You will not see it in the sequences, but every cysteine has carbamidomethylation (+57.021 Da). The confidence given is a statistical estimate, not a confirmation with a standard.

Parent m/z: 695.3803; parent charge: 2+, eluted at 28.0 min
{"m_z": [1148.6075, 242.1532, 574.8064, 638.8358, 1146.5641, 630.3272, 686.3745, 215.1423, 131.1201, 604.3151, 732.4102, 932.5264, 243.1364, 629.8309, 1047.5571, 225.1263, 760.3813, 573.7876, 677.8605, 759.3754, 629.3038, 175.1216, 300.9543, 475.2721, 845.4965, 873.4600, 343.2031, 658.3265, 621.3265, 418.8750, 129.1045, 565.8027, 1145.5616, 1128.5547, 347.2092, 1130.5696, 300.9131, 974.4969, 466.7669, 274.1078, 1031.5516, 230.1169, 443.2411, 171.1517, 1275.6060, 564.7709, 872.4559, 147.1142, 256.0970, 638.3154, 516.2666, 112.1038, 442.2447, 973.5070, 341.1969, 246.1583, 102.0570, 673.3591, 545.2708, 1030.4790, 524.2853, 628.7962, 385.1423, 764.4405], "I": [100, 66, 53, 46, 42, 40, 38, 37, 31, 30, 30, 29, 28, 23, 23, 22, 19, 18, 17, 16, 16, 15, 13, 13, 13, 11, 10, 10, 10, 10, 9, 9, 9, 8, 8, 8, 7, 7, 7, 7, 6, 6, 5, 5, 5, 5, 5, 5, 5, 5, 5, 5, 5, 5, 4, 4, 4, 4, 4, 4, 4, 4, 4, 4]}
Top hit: IQTDSLKEQTAR, 0.99
Modified residues: none
Calculated mass: 1388.7260 Da
Error: +14.4 ppm
Matched intensity: 59%
Bonds covered: 11 of 11
Observed mass: 1388.746 Da
Residues whose order the peaks leave open: none
Ion assignments: immonium E at 102.0570, y1 at 175.1216, b2-NH3 at 225.1263, internal QT at 230.1169, b2 at 242.1532, y2 at 246.1583, b3 at 343.2031, y3 at 347.2092, y8^2 at 466.7669, y4 at 475.2721, y9^2 at 524.2853, b5 at 545.2708, y10-H2O^2 at 565.8027, y10^2 at 574.8064, y5 at 604.3151, y11-H2O^2 at 629.8309, y11-NH3^2 at 630.3272, y11^2 at 638.8358, p-H2O^2 at 686.3745, y6 at 732.4102, y7 at 845.4965, y8 at 932.5264, y9 at 1047.5571, y10 at 1148.6075

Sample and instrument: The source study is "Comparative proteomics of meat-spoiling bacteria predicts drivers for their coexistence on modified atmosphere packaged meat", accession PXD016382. Recorded for this sample: material: bacterial cells; medium: meat simulation medium; time: exponential growth phase. Digest: trypsin. Instrument = Q Exactive HF-X; fragmentation = HCD.